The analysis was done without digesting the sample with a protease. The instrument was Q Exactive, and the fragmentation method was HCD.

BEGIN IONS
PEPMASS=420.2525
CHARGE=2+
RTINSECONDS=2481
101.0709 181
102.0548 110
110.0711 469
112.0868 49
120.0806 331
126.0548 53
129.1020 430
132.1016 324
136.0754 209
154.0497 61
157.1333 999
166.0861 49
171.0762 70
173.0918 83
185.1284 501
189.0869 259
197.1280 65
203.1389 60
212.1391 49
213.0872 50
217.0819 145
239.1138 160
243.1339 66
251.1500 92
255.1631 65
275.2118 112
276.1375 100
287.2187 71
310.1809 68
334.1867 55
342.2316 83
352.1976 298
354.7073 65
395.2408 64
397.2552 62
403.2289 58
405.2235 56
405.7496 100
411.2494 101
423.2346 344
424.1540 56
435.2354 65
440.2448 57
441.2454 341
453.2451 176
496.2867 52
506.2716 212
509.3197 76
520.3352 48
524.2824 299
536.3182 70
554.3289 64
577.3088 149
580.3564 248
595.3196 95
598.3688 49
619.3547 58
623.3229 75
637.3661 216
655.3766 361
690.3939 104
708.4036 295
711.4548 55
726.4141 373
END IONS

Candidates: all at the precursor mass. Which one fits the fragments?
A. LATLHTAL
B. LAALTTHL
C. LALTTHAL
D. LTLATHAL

A: LATLHTAL. Matches (b and y ions) = 11 for A, 6 for B, 9 for C and 7 for D.

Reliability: 0.99
Assignments:
imm. H: 110.07
y1: 132.10
a2: 157.13
int AT: 173.09
b2: 185.13
y2: 203.14
int HT: 239.11
int LH: 251.15
b6-H2O^2+: 310.18
int TLH-H2O: 334.19
int TLH: 352.20
b7^2+: 354.71
parent-H2O^2+: 411.25
y4-H2O: 423.23
y4: 441.25
int TLHT: 453.25
b5: 536.32
y5: 554.33
b6-H2O: 619.35
b6: 637.37
y6: 655.38
b7-H2O: 690.39
b7: 708.40
y7: 726.41